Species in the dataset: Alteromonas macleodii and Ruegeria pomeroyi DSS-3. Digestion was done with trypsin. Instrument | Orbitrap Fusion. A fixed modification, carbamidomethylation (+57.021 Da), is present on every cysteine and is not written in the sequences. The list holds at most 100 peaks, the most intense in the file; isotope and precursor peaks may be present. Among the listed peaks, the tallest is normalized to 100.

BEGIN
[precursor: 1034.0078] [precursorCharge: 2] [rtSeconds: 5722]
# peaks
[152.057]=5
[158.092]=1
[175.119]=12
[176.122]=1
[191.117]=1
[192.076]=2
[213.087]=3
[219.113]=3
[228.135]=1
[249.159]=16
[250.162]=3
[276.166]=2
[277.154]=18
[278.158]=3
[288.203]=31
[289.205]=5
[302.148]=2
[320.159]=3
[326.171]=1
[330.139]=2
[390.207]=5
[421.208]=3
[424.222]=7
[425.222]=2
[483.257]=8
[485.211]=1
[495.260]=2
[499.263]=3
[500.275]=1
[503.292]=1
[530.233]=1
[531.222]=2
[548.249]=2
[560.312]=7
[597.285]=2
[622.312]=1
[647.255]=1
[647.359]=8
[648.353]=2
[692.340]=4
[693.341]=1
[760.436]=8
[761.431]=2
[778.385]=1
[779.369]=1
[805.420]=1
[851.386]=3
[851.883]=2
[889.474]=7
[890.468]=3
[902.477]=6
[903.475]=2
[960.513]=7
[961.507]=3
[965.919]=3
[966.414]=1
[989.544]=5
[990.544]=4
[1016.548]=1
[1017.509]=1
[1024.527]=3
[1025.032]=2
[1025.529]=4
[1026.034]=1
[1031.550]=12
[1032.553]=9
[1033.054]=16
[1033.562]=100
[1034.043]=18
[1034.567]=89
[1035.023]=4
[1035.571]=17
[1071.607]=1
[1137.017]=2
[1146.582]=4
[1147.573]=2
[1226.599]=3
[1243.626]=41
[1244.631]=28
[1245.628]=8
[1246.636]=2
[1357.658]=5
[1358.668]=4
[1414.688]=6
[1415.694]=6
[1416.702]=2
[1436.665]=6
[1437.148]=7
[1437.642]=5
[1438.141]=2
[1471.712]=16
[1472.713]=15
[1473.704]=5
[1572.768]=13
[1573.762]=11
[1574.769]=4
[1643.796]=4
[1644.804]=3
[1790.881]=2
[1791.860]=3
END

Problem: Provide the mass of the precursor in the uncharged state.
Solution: Result 2066.001 Da; calc: (m/z − 1.00728) × 2.

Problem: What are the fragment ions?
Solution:
- 175.119: y1 +R
- 276.166: y2 +T
- 390.207: y3 +N
- 503.292: y4 +I
- 560.312: y5 +G
- 647.359: y6 +S
- 760.436: y7 +L
- 889.474: y8 +E
- 960.513: y9 +A
- 1031.550: y10 +A
- 1146.582: y11 +D
- 1243.626: y12 +P
- 622.312: y12^2+
- 1357.658: y13 +N
- 1414.688: y14 +G
- 1471.712: y15 +G
- 1572.768: y16 +T
- 1643.796: y17 +A
- 1790.881: y18 +F
- 277.154: b2 +YI
- 424.222: b3 +F
- 495.260: b4 +A
- 1791.860: b18
- 158.092: y1-NH3
- 1226.599: y12-NH3
- 778.385: y16-NH3^2+
- 692.340: b7-H2O
- 249.159: a2
- 191.117: FA-CO internal
- 213.087: PD internal
- 219.113: FA internal
- 228.135: IN internal
- 302.148: FAT-H2O internal
- 320.159: FAT internal
- 330.139: TGGN internal
- 597.285: PDAAEL internal
- 176.122: y1 isotope
- 250.162: a2 isotope
- 278.158: b2 isotope
- 425.222: b3 isotope
- 693.341: b7-H2O isotope
- 1032.553: y10 isotope
- 1244.631: y12 isotope
- 1245.628: y12 2nd isotope
- 1246.636: y12 3rd isotope
- 1358.668: y13 isotope
- 1415.694: y14 isotope
- 1416.702: y14 2nd isotope
- 1472.713: y15 isotope
- 1473.704: y15 2nd isotope
- 1573.762: y16 isotope
- 1574.769: y16 2nd isotope
- 1644.804: y17 isotope

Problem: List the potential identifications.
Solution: YIFATGGNPDAAELSGINTR
Reliability: 0.99

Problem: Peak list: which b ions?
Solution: b2, b3, b4 and b18.

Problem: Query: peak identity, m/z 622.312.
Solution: m/z 622.312 = y12^2+; the last 12 residues (PDAAELSGINTR), charge 2+.

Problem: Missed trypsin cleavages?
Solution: Zero missed sites.